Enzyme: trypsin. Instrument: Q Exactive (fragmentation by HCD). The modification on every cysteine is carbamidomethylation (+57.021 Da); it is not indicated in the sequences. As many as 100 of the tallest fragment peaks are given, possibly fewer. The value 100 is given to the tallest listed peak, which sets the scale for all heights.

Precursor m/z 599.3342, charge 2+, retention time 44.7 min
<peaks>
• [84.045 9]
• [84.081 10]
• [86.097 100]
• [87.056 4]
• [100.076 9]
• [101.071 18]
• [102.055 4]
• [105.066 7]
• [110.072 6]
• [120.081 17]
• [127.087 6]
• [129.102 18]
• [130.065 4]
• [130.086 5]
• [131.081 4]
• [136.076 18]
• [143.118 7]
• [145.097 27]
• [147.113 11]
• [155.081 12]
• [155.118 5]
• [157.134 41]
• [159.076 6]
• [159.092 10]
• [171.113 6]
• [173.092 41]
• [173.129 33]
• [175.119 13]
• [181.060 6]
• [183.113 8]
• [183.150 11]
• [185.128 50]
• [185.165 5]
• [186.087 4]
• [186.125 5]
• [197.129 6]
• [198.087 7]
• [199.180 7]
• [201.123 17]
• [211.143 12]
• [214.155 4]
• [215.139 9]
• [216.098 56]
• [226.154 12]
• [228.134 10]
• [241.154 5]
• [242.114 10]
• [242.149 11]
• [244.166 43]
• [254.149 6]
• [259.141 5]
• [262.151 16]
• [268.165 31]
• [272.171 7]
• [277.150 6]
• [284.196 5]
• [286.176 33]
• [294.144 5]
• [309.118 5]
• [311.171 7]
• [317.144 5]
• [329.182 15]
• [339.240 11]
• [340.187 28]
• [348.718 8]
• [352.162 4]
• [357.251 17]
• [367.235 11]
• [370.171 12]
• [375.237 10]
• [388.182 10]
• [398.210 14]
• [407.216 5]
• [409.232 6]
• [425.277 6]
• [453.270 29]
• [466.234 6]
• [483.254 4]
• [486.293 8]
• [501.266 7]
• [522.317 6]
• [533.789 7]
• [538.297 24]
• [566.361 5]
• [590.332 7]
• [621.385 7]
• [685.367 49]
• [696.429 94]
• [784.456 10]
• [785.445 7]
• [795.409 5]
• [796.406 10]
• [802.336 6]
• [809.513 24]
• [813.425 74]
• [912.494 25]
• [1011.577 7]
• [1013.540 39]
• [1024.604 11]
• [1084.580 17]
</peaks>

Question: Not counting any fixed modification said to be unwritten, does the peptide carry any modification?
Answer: No.

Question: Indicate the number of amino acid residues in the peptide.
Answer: It has 10 residues.

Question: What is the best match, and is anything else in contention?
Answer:
1. IATVQFYISR, near certain, 99%

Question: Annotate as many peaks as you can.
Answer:
imm. Q-NH3	84.045
imm. L/I	86.097
imm. Q	101.071
imm. F	120.081
imm. Y	136.076
a2	157.134
int TV-CO	173.129
y1	175.119
int TV-H2O	183.113
b2	185.128
int TV	201.123
int VQ	228.134
y2	262.151
b3-H2O	268.165
b3	286.176
int TVQ-H2O	311.171
int TVQ	329.182
b4-H2O	367.235
y3	375.237
y6-H2O 2+	398.210
y6 2+	407.216
y9-H2O 2+	533.789
y4	538.297
prec-H2O 2+	590.332
y5	685.367
y6-H2O	795.409
y6-NH3	796.406
y6	813.425
y7	912.494
y8	1013.540
y9	1084.580
Likely co-fragmented peptide: ATSQLPIELPK, charge 2, m/z 598.85; its peaks: y1 147.113, b2 173.092, y2 244.166, y3 357.251, b4 388.182, y4 486.293, b5 501.266, y6 696.429, y7 809.513, y9 1024.604